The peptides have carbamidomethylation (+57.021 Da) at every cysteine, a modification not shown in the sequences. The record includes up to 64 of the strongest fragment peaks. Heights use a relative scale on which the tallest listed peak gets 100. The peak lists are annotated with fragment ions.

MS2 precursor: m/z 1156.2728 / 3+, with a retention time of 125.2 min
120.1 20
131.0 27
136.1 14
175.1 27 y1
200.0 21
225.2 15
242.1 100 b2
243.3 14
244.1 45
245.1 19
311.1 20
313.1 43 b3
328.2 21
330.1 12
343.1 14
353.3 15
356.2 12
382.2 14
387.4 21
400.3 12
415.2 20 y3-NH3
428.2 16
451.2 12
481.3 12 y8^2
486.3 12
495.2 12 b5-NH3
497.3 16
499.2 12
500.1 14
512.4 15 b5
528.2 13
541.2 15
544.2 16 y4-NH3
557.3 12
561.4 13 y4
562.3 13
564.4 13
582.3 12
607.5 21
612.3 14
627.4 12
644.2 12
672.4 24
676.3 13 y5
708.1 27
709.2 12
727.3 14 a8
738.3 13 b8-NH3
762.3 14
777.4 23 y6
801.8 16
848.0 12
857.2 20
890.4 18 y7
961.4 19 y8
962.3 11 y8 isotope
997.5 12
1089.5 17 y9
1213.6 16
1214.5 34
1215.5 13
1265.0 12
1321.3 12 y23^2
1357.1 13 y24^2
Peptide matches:
1. LQAQASGVALLADEQLQQLEASLQALTDEEKR	strong
PTMs: none; Theoretical neutral mass: 3465.7951 Da; Error: +0.4 ppm; Share of listed intensity explained: 35%; Cleavages seen: 12 of 31; Order not fixed by the main ion series: L1-Q2, Q4-A5, S6-V8, L10-L23, E29-K31

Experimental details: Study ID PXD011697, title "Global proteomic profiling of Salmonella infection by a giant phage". The specimen is from Salmonella phage SPN3US. Sample details: material: cells; medium: M9CA medium with glucose. Proteins were cut into peptides with trypsin. The instrument in this experiment was Orbitrap Fusion Lumos. Fragment masses are of low resolution, good to about 0.5 m/z.